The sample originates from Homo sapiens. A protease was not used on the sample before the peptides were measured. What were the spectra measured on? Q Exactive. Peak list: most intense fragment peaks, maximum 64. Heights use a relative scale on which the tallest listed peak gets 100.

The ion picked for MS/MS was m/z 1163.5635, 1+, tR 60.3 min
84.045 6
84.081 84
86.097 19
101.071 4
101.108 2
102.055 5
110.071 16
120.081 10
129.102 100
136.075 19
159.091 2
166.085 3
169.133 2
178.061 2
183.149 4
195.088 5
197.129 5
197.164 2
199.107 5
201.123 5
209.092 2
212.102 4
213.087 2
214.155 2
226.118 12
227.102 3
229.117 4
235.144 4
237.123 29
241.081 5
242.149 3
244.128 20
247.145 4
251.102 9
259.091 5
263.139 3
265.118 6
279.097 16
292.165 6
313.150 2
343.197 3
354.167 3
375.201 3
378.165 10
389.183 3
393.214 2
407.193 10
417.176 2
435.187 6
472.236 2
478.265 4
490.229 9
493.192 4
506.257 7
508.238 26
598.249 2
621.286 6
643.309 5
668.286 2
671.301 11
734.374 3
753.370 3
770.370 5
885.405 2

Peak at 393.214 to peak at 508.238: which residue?
The gap amounts to 115.024; the matching residue is aspartate (D) at residue mass 115.027.

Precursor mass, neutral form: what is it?
First m/z − 1.00728, then × 1: 1162.556 Da.

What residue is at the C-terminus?
Phenylalanine (F).

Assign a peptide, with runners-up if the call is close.
TYKDYVDLF
Est. probability: 0.99

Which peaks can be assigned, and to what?
imm. K-17 (84.081), imm. L/I (86.097), imm. K (101.108), imm. F (120.081), imm. Y (136.075), y1 (166.085), a2 (237.123), b2 (265.118), int(DYV) (378.165), b3 (393.214), int(YKD) (407.193), b4-18 (490.229), int(DYVD) (493.192), int(KDYV) (506.257), b4 (508.238), a5 (643.309), b5 (671.301), b6 (770.370)

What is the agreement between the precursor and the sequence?
The error is +1.4 ppm, given a calculated m/z of 1163.5619.

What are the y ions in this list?
y1.